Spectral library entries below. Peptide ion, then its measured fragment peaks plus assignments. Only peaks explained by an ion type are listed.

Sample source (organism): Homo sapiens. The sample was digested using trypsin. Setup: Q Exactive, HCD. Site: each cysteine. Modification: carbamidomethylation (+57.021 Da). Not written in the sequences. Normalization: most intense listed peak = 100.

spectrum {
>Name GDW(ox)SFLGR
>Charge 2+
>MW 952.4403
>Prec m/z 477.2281
m/z,Abundance,Ion
145.061,3.78,a2
158.092,6.25,y1-NH3
173.057,3.21,b2
175.119,16.25,y1
207.113,4.44,int(SF-CO)
215.114,7.23,y2-NH3
217.097,6.31,int(SF-H2O)
232.141,25.01,y2
235.107,5.66,int(SF)
262.119,7.53,int(W(ox)S-CO)
272.103,6.68,int(W(ox)S-H2O)
290.114,8.31,int(W(ox)S)
318.109,3.50,int(DW(ox))
328.198,6.86,y3-NH3
345.225,31.18,y3
357.119,3.23,b3-H2O
375.129,3.52,b3
382.198,33.46,y6-H2O^2
391.206,3.02,y6^2
444.152,3.16,b4-H2O
475.268,2.61,y4-NH3
492.293,59.22,y4
561.316,5.12,y5-H2O
579.325,100.00,y5
763.390,3.36,y6-H2O
781.400,14.73,y6
}
Confidence in the match: 90%